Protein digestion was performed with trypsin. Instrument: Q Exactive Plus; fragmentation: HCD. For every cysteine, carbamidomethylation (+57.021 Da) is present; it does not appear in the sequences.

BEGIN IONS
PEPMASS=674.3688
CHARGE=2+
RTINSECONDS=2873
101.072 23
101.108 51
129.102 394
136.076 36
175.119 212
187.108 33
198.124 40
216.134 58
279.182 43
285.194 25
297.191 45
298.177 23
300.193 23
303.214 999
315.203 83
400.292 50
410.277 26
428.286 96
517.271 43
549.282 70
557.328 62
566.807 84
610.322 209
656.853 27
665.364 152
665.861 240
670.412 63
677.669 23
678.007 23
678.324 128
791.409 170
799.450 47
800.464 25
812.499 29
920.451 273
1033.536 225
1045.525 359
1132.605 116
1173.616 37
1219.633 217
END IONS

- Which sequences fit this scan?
  KSVIELEMDKR (prob. 99%)

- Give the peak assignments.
  101.108 = a1, 175.119 = y1, 187.108 = int(SV), 198.124 = b2-H2O, 216.134 = b2, 297.191 = b3-H2O, 298.177 = b3-NH3, 300.193 = int(SVI), 303.214 = y2, 315.203 = b3, 400.292 = a4, 410.277 = b4-H2O, 428.286 = b4, 517.271 = y8(2+), 549.282 = y4, 557.328 = b5, 566.807 = y9(2+), 610.322 = y10(2+), 665.364 = p-H2O(2+), 665.861 = p-NH3(2+), 670.412 = b6, 678.324 = y5, 791.409 = y6, 799.450 = b7, 920.451 = y7, 1033.536 = y8, 1045.525 = b9, 1132.605 = y9, 1173.616 = b10, 1219.633 = y10

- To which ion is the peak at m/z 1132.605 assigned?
  You are looking at y9 at m/z 1132.605, which corresponds to the last 9 residues (VIELEMDKR), charge 1+.